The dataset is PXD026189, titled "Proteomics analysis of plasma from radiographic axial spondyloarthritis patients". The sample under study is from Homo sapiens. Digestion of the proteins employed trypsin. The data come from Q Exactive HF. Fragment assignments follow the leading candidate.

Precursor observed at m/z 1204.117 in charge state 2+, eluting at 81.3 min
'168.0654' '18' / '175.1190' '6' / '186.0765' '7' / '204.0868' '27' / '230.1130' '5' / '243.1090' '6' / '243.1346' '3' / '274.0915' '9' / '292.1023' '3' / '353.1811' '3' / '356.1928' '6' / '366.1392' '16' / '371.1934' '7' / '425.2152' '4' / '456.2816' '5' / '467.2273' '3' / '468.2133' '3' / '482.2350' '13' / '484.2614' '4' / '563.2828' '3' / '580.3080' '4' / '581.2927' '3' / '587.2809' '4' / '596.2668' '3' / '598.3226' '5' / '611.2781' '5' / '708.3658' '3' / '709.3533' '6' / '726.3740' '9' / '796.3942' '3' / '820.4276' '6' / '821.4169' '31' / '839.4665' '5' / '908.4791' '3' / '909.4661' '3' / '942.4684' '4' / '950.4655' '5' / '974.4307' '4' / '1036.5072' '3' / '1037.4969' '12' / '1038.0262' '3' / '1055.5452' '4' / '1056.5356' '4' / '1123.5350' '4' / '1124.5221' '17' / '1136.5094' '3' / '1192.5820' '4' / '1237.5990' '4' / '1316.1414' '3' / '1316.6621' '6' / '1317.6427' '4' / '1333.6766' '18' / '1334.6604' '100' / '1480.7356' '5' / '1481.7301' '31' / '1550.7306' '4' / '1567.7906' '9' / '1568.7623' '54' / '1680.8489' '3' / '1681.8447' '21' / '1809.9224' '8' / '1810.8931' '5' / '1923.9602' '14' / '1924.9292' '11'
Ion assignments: 175.1190 [y1 +R], 425.2152 [y3 +SY], 482.2350 [y4 +G], 611.2781 [y5 +Q(+0.98)], 821.4169 [y7 +PI], 950.4655 [y8 +E], 1037.4969 [y9 +S], 1124.5221 [y10 +S], 1237.5990 [y11 +L], 1334.6604 [y12 +P], 1481.7301 [y13 +F], 1568.7623 [y14 +S], 1681.8447 [y15 +L], 1809.9224 [y16 +Q], 1923.9602 [y17 +N], 243.1346 [b2 +LE], 371.1934 [b4 +AG], 598.3226 [b6 +IN], 726.3740 [b7 +Q], 839.4665 [b8 +L], 1316.6621 [y12-H2O], 1317.6427 [y12-NH3], 1550.7306 [y14-H2O], 353.1811 [b4-H2O], 580.3080 [b6-H2O], 581.2927 [b6-NH3], 708.3658 [b7-H2O], 709.3533 [b7-NH3], 908.4791 [b9-H2O], 909.4661 [b9-NH3], 1055.5452 [b10-H2O], 1056.5356 [b10-NH3], 243.1090 [internal NQ], 356.1928 [internal INQ]
Interpretation: LEAGINQLSFPLSSEPIQ(+0.98)GSYR
Confidence in the match: near certain
Competing matches: n/a
Calculated monoisotopic mass: 2406.2067 Da | Bond coverage: 17 of 21 | Precursor neutral mass: 2406.219 Da | Residues the ladder does not order: L1-E2, A3-G4, P16-I17, S20-Y21